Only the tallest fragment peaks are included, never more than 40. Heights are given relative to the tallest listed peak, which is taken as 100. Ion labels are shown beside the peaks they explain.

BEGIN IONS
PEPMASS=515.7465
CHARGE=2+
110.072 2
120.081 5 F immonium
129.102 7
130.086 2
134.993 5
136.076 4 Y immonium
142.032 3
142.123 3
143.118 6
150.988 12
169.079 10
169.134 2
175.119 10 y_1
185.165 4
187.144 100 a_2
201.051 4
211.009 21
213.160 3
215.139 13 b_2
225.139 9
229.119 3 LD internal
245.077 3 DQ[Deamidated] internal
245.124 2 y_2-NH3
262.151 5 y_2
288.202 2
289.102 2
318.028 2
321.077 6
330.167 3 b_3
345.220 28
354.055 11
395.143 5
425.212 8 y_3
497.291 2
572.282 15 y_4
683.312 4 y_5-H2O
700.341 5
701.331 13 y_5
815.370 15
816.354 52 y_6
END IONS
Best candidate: TLDQ[Deamidated]FYSR 99%
Modified residues: deamidation on Q4 | Molecular formula: C46H67N11O16 | Calculated mass: 1029.4767 Da | Mass error: +1.7 ppm | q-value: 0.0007 | Order not fixed by the main ion series: T1-L2

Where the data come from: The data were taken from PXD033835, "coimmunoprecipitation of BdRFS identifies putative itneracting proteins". The biological material was derived from Brachypodium distachyon. Protein cleavage by trypsin. Mass spectrometer: Q Exactive HF. Note that fragments of known charge are reported as if singly charged.